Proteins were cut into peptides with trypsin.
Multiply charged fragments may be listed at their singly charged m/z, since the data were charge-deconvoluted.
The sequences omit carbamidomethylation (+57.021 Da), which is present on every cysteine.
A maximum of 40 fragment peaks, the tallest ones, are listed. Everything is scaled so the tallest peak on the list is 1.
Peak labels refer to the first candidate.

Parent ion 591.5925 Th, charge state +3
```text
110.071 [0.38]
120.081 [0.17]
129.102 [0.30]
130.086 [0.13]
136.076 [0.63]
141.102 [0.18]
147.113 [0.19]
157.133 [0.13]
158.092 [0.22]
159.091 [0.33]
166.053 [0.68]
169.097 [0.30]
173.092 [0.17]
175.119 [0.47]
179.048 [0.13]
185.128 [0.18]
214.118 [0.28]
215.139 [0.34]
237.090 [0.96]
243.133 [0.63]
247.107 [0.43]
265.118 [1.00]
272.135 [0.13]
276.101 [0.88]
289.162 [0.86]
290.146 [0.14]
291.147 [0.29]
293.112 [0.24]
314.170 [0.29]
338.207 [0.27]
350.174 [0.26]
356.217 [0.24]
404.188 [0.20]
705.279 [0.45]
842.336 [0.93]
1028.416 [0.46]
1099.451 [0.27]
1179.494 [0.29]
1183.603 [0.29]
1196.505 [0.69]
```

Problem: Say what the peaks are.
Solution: Imm-H = 110.071, Imm-Y = 136.076, AP-CO internal = 141.102, y1-NH3 = 158.092, Imm-W = 159.091, AP internal = 169.097, y1 = 175.119, VN internal = 214.118, a2 = 265.118, y2-NH3 = 272.135, y2 = 289.162, b2 = 293.112, y3 = 404.188, y6 = 705.279, y7 = 842.336, y8 = 1028.416, y9 = 1099.451, y10 = 1196.505

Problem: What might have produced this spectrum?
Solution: EYVNAPAWHDADDNR - very high

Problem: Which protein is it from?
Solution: non-specific serine/threonine protein kinase (LOC118274521, A0A9R0ENL9, Spodoptera frugiperda), residues 489 to 503; number of other genes with the same peptide: 1.